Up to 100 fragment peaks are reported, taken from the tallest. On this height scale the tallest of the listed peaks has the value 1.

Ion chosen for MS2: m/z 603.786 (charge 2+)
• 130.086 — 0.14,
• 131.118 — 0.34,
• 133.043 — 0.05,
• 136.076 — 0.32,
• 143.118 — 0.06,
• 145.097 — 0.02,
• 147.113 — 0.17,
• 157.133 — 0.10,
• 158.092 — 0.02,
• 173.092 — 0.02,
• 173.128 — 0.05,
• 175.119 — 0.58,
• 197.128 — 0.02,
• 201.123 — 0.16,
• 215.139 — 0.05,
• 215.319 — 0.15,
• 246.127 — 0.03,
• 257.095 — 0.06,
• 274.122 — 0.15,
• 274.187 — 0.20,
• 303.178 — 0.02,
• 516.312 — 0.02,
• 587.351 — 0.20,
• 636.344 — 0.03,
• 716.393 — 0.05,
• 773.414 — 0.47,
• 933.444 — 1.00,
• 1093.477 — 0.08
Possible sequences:
#1 LC[Carbamidomethyl]C[Carbamidomethyl]GEALEVR (99%)
Mods: carbamidomethylation on C2 and carbamidomethylation on C3 | Elemental formula: C48H83N15O17S2 | Calculated mass: 1205.5533 Da | Neutral mass: 1205.557 Da | Specificity: one end was not made by the enzyme | Residues whose order the peaks leave open: L7-E8
Matched peaks: 133.043 [immonium C(cam)] | 158.092 [y1-NH3] | 175.119 [y1] | 246.127 [a2] | 274.122 [b2] | 274.187 [y2] | 516.312 [y4] | 587.351 [y5] | 716.393 [y6] | 773.414 [y7] | 933.444 [y8] | 1093.477 [y9]

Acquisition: Experimental condition: organism: Homo sapiens (ancient); material: dental calculus; extract: demineralized, SP3 protein extraction. The protease here was trypsin. Instrument: Q Exactive.